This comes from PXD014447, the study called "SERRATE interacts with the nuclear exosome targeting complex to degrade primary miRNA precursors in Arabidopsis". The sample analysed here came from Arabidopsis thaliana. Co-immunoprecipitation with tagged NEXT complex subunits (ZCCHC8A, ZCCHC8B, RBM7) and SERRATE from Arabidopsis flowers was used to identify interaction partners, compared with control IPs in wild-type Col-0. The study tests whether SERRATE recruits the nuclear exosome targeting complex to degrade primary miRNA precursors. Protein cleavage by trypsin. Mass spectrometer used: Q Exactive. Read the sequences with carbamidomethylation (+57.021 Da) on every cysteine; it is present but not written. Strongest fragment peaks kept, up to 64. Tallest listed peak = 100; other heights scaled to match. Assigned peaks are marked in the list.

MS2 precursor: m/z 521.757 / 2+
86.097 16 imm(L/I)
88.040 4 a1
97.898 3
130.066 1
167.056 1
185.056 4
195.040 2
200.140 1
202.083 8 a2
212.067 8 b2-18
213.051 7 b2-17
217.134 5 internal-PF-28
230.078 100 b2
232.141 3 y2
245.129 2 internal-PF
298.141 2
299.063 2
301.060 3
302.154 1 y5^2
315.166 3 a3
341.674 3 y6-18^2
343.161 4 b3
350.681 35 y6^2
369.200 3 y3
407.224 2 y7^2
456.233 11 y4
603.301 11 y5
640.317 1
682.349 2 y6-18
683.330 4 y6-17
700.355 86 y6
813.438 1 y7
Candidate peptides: {"DNIPFSHGR": "high"}
Elemental formula: C45H67N15O14; Calculated monoisotopic mass: 1041.4992 Da; Explained intensity: 94%; Bonds covered: 6 of 8; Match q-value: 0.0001; Species: Arabidopsis thaliana; Measured neutral mass: 1041.499 Da